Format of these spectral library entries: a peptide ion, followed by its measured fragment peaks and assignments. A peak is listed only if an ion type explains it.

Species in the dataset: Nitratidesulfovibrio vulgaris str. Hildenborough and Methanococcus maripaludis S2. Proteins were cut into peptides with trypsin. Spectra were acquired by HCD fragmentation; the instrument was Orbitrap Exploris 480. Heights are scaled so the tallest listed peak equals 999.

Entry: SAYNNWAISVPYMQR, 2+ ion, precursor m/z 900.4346
136.0759 165 immonium Y
159.0930 24 immonium W
175.1192 59 y1
229.0936 32 int NN
278.1142 75 int YN
301.1296 28 int NW
303.1792 39 y2
322.1414 39 b3
372.1678 27 int NWA
392.1581 53 int YNN
415.1736 37 int NNW
417.1933 20 y3-NH3
434.2198 40 y3
436.1847 34 b4
463.1971 24 int AYNN
486.2090 35 int NNWA
532.2155 20 b5-H2O
533.2011 106 b5-NH3
550.2303 66 b5
597.2849 27 y4
677.3083 87 y5-NH3
694.3359 999 y5
708.3099 25 a6
718.2982 42 b6-H2O
719.2810 114 b6-NH3
736.3055 82 b6
789.3342 22 b7-H2O
790.3174 107 b7-NH3
793.4051 195 y6
807.3412 42 b7
880.4368 805 y7
891.9229 52 precursor-NH3++
903.3990 43 b8-NH3
920.4320 23 b8
993.5214 517 y8
1064.5586 761 y9
1250.6383 258 y10
1364.6807 106 y11
1478.7325 51 y12
Chance of being right: 99%

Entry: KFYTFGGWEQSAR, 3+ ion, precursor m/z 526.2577
101.0714 63 immonium Q
102.0553 167 immonium E
120.0809 520 immonium F
136.0759 124 immonium Y
158.0936 35 y1-NH3
159.0919 801 immonium W
175.1190 197 y1
216.1148 45 int GW-CO
222.1229 61 y4-H2O++
244.1100 92 int GW
246.1568 98 y2
276.1719 49 b2
301.1318 45 int GGW
333.1888 415 y3
372.6925 38 b6++
380.1739 118 y6-NH3++
388.6891 39 y6++
412.1845 35 int FYT
421.2206 45 b3-H2O
439.2372 70 b3
443.2371 90 y4-H2O
444.2218 180 y4-NH3
461.2474 867 y4
522.2719 130 b4-H2O
540.2844 150 b4
572.2800 263 y5-H2O
573.2687 108 y5-NH3
590.2902 999 y5
669.3384 40 b5-H2O
687.3482 66 b5
744.3777 50 b6
773.4043 72 a7
776.3699 110 y6
783.3840 85 b7-H2O
801.3941 332 b7
833.3895 78 y7
890.4113 150 y8
959.4761 62 a8
969.4539 39 b8-H2O
987.4714 195 b8
1116.5208 46 b9
Chance of being right: 99%